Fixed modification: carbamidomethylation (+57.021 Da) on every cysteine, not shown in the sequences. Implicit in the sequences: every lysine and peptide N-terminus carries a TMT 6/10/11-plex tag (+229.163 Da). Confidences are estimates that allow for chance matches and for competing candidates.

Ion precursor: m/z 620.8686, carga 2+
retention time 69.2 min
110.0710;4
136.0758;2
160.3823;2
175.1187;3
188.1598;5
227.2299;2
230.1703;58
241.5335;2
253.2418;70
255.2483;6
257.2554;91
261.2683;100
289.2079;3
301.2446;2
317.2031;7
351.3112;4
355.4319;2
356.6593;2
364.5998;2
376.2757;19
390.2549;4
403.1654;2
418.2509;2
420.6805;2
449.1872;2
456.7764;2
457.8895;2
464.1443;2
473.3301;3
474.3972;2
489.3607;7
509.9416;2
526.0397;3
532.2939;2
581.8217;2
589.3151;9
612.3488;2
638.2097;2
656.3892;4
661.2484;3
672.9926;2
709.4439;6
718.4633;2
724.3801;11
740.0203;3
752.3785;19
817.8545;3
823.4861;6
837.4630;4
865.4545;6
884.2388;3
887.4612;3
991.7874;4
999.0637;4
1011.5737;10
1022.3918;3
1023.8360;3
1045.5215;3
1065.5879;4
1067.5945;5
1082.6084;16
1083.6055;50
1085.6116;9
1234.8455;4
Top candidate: STNGYIK
Reliability: near certain
Calculated monoisotopic mass: 1239.7229 Da | Mass error: -0.2 ppm | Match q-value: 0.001 | Neutral mass: 1239.723 Da
Ion assignments:
mz,ion
376.28,y1
489.36,y2
709.44,y4
823.49,y5
317.20,b1
418.25,b2
532.29,b3
589.32,b4
752.38,b5
865.45,b6
289.21,a1
390.25,a2
724.38,a5
837.46,a6
136.08,imm(Y)
230.17,cleaved tag

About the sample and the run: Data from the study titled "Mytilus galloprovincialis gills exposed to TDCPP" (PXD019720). The sample is from Mytilus galloprovincialis. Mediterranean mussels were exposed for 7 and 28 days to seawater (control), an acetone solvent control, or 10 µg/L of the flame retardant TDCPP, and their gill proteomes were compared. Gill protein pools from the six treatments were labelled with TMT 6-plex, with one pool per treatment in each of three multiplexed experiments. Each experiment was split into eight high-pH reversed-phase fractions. Sample details: run type: fraction series; material: gills; mixed conditions: control, solvent control (acetone) and TDCPP 10 µg/L at 7 and 28 days; extract: high pH reversed-phase peptide fraction; fraction: fraction 5. The proteins underwent trypsin digestion. Measurements were performed with LTQ Orbitrap Elite as the instrument.